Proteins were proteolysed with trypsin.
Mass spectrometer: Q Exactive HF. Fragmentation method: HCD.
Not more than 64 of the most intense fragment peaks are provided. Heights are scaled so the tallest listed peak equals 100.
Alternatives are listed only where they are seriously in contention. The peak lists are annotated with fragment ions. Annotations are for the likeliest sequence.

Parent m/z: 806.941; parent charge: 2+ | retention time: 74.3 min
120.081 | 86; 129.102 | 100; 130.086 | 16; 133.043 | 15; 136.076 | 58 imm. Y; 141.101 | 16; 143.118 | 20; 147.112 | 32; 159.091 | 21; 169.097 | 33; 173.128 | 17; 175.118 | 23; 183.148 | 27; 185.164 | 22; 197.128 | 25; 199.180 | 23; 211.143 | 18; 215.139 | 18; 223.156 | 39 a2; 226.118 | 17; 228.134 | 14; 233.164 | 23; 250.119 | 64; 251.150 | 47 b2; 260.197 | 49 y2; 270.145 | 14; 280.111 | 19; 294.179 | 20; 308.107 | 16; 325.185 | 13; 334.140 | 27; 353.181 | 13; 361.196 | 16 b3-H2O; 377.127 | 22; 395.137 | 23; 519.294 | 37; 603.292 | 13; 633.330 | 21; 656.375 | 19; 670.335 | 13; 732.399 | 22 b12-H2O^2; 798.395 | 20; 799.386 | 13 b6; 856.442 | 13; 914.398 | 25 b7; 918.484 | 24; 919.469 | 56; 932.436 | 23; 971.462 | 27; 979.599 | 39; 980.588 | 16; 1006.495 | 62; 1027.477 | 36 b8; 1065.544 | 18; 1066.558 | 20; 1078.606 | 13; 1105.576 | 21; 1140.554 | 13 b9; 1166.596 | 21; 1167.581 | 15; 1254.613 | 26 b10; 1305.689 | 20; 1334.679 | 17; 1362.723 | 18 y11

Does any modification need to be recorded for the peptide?
No, there is none to report.

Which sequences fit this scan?
HLQEYQDLLNVKL (0.99)